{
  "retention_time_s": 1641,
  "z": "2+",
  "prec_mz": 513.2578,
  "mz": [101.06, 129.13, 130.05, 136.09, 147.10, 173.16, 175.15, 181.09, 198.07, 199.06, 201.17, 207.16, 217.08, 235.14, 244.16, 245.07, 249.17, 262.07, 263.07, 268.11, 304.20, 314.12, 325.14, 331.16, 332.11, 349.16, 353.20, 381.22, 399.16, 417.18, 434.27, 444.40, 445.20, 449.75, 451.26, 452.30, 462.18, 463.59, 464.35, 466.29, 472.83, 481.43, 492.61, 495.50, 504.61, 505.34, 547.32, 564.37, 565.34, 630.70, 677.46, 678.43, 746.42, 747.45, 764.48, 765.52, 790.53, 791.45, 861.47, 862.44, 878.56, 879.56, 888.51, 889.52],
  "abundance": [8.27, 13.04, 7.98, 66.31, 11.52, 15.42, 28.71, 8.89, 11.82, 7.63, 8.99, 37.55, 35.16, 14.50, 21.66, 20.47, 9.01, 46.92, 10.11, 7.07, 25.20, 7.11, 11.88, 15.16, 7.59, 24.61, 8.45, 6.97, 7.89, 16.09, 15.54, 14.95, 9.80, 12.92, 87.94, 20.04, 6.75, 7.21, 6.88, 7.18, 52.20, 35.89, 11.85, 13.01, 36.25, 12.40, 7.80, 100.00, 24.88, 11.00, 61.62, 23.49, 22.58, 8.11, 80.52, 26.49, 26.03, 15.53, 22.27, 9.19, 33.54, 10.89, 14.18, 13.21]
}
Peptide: M[Oxidation]NSLLFER [99%]
Modified residues: oxidation on M1 | Formula: C44H72N12O14S | Precursor mass error: -0.1 ppm | Intensity explained: 54% | Bond coverage: 7 of 7 | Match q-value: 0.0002 | Protein match: Uncharacterized protein (Ccel_2072, B8I3Y4) | Position in protein: 1-8 | Taxon: Ruminiclostridium cellulolyticum | Order taken from the database: none
Peak annotations: {"y1": 175.15, "y2": 304.20, "y3": 451.26, "y4": 564.37, "y5": 677.46, "y6": 764.48, "y7": 878.56, "b2": 262.07, "b3": 349.16, "b4": 462.18, "y6-H2O": 746.42, "y7-NH3": 861.47, "b2-H2O": 244.16, "b3-H2O": 331.16, "y3-NH3 or a4": 434.27, "parent-H2O²⁺": 504.61, "y3 iso1": 452.30, "y4 iso1": 565.34, "y5 iso1": 678.43, "y6 iso1": 765.52, "y7-NH3 iso1": 862.44, "y7 iso1": 879.56}

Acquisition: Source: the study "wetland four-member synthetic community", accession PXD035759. Sample conditions: organism: Ruminiclostridium cellulolyticum + Desulfovibrio vulgaris + Methanospirillum hungatei + Methanosaeta concilii; strain: H10 + Hildenborough + JF-1 + GP6; material: cells (quad-culture cell pellet); medium: modified VM medium with 10 g/L cellulose. Protein cleavage by trypsin. Fragmentation: HCD; instrument: LTQ Orbitrap Elite. MS2 resolution: low (0.5 m/z tolerance).